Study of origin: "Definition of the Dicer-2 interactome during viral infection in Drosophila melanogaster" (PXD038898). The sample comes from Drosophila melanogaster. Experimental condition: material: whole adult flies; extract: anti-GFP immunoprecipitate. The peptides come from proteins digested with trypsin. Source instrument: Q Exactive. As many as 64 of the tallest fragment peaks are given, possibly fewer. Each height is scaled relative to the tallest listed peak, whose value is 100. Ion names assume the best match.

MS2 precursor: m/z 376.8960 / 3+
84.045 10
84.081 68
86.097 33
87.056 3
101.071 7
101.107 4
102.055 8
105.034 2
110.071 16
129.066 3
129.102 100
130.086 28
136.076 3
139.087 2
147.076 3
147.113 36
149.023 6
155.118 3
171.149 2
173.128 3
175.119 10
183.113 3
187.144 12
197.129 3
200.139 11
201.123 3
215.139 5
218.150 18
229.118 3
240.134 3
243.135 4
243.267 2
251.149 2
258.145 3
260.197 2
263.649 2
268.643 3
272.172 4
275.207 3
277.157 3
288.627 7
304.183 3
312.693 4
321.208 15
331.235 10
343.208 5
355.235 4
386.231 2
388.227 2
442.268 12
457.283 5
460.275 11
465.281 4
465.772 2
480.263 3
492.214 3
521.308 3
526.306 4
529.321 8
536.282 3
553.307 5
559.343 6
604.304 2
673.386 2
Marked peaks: 147.113 [y1], 218.150 [y2], 331.235 [y3], 460.275 [y4], 559.343 [y5], 673.386 [y6], 465.281 [y8^2+], 529.321 [y9^2+], 200.139 [b2], 129.102 [y1-H2O], 130.086 [y1-NH3], 201.123 [y2-NH3], 442.268 [y4-H2O], 183.113 [b2-NH3], 553.307 [b5-NH3], 277.157 [b5-NH3^2+], 84.045 [E-H2O immonium], 84.081 [K-NH3 immonium], 86.097 [L/I immonium], 87.056 [N immonium], 101.071 [Q immonium], 101.107 [K immonium], 102.055 [E immonium]
Candidate: AKKQNVELAK (confident, 99%)
Modified residues: none
Formula: C49H89N15O15
Mass error: -0.1 ppm
Backbone bonds with an ion: 8 of 9